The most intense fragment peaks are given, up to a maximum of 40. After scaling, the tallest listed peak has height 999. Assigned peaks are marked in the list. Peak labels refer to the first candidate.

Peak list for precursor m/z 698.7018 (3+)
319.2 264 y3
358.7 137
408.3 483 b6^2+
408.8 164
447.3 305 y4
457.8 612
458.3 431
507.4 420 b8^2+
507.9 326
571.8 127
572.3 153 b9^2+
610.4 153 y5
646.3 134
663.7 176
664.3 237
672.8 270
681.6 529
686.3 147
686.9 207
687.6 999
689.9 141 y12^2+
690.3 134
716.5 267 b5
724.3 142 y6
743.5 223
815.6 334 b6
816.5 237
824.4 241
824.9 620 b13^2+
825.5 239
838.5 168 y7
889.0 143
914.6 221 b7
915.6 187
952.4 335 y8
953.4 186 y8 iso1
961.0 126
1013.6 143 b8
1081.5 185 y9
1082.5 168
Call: (tmtpro)-SGPAVVVVENNNYQGSR
Match probability: 0.99
Mods: a TMTpro tag on the N-terminus | Molecular formula: C83[13C]7H145N25[15N]2O30 | Calculated mass: 2093.0826 Da | Error: +0.5 ppm | Share of listed intensity explained: 42% | Protein: Uncharacterized protein (KY5_6550c, A0A291QJ28) | Position in protein: 66-82 | Organism: Streptomyces formicae | Measured neutral mass: 2093.084 Da

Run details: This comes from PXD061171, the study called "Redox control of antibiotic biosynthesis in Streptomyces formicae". organism=Streptomyces formicae. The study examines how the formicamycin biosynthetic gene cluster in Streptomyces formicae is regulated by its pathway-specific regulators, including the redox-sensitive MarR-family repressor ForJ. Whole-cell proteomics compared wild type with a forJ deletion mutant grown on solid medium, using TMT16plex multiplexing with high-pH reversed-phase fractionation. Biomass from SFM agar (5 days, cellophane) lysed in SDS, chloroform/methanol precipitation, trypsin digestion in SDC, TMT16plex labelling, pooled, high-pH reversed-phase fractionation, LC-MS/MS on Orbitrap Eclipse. Experimental condition: material: whole-cell biomass; medium: SFM agar; time: 5 days growth. Enzyme used for proteolysis: trypsin. Instrument: Orbitrap Eclipse, CID. The fragment scans are low resolution (about ±0.5 m/z).